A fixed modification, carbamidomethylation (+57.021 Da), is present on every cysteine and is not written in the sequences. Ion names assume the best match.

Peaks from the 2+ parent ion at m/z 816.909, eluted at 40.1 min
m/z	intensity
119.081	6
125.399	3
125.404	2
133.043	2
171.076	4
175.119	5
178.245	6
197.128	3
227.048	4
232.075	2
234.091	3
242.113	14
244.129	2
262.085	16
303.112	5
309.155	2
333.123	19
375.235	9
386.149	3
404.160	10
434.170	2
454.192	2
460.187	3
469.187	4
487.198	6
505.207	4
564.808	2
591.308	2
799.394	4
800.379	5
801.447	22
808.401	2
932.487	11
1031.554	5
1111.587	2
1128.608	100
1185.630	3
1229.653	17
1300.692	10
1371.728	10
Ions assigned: y1+ 175.119, y3+ 375.235, y5+ 591.308, y7+ 801.447, y8+ 932.487, y9+ 1031.554, y10+ 1128.608, y10++ 564.808, y11+ 1229.653, y12+ 1300.692, y13+ 1371.728, b2+ 262.085, b3+ 333.123, b4+ 404.160, b5+ 505.207, y10-NH3+ 1111.587, b4-H2O+ 386.149, b5-H2O+ 487.198, a2+ 234.091, parent-NH3++ 808.401, int. PV 197.128, int. CA 232.075, int. AAT 244.129, int. CAA 303.112, Imm-C(cam) 133.043
Rank 1: TCAATPVMPITDSLR (confidence 99%)
Molecular formula: C68H117N19O23S2 | Theoretical neutral mass: 1631.8011 Da | Share of listed intensity explained: 81% | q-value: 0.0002 | Precursor neutral mass: 1631.803 Da

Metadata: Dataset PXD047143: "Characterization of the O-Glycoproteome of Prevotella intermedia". The sample is from Prevotella intermedia ATCC 25611 = DSM 20706. The sample: strain: ATCC 25611. Digest: trypsin. MS/MS on Orbitrap Fusion Lumos, fragmentation by HCD.